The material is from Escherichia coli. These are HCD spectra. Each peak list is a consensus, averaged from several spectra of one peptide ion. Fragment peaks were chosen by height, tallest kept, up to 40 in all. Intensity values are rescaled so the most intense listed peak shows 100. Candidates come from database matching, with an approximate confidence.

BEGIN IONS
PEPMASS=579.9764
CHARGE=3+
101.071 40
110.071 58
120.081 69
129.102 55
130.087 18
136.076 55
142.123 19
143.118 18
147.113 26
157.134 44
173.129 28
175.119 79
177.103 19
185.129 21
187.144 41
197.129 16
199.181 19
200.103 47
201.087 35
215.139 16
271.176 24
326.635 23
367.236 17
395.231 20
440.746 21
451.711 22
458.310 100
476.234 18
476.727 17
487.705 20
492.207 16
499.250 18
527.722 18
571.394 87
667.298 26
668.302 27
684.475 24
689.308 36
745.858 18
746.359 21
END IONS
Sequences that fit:
#1 KGELTVDDSAIIGIIR and a potassium ion in place of a proton (+37.956 Da), position not fixed by the fragments [90%]
Fragment annotation:
| m/z | ion |
|---|---|
| 175.119 | y1+ |
| 271.176 | y2-NH3+ |
| 458.310 | y4+ |
| 492.207 | b9++ |
| 527.722 | b10++ |
| 571.394 | y5+ |
| 684.475 | y6+ |